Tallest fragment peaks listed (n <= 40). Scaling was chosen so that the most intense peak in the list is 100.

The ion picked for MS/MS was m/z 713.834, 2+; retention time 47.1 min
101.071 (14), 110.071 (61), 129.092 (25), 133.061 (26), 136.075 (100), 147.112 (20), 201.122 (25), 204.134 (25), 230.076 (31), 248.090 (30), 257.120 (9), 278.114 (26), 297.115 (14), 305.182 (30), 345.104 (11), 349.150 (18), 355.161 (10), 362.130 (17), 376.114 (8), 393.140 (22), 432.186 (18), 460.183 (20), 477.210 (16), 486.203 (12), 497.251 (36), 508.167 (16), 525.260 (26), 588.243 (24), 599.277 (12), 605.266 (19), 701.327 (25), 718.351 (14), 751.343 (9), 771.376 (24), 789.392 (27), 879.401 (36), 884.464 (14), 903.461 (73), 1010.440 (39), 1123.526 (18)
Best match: QQGYQIAIYNDN
Confidence in the match: 0.99
Calculated monoisotopic mass: 1425.6525 Da; Intensity explained: 51%; From protein: Vitellogenin (EOD39_12989, A0A662YPP2); Location: 1180-1191; Specificity: one end was not made by the enzyme; Order not fixed by the main ion series: Q1-Y4, I8-Y9
Interpreted peaks: {"136.075": "Y immonium", "230.076": "y2-H2O", "248.090": "y2", "789.392": "b7", "278.114": "int YN", "133.061": "y1", "701.327": "b6-NH3", "588.243": "b5-NH3", "771.376": "b7-H2O", "393.140": "int YND", "460.183": "b4-NH3", "605.266": "b5", "349.150": "int QGY", "362.130": "y3", "508.167": "y4-NH3", "477.210": "b4", "101.071": "a1", "718.351": "b6", "884.464": "b8-H2O", "297.115": "b3-NH3", "345.104": "y3-NH3"}

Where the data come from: Organism: Acipenser baerii. The proteins had been digested by trypsin. Measured on Orbitrap Exploris 480.